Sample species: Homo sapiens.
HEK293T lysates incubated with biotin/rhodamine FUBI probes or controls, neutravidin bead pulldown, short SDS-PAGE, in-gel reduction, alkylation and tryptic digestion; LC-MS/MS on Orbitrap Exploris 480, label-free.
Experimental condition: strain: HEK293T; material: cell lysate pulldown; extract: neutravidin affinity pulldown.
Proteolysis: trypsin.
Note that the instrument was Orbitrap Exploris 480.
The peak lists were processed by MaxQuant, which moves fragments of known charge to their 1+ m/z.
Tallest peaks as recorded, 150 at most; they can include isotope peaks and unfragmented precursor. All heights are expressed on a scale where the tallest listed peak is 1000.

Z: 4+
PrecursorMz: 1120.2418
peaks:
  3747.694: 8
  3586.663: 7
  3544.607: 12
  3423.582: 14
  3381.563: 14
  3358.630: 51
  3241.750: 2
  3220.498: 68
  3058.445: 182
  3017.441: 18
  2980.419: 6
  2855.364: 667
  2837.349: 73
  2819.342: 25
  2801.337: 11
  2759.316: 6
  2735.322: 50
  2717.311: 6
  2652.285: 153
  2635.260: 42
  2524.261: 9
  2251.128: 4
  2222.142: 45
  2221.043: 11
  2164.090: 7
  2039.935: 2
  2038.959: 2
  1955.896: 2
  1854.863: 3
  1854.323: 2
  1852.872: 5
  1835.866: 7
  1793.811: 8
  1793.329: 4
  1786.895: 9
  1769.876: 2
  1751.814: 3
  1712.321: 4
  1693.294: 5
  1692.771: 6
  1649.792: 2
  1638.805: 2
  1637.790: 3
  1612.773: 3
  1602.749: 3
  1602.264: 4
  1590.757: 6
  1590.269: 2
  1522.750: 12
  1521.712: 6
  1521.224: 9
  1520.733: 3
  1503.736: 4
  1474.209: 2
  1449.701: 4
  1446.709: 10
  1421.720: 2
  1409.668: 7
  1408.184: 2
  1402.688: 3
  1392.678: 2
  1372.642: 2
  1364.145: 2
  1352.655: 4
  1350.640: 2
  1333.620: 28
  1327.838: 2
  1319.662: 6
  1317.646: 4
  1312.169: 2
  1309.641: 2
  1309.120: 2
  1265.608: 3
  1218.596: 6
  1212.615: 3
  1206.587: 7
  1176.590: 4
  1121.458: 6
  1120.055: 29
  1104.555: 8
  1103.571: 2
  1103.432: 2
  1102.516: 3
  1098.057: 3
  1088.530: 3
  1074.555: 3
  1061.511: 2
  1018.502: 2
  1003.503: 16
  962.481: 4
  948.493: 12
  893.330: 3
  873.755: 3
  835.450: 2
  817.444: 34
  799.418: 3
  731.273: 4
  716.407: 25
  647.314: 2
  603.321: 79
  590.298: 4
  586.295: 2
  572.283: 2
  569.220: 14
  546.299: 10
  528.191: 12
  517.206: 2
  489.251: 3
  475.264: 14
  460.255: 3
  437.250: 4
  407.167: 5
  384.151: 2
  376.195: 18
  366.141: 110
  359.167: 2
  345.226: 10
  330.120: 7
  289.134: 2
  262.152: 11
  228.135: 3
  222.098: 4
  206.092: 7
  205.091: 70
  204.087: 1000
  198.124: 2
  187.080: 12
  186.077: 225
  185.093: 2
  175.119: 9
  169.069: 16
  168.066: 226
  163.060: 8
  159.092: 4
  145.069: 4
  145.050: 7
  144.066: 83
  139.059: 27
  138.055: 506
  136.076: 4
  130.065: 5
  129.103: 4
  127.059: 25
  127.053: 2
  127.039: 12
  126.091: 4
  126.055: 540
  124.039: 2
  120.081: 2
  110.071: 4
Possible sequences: no reliable match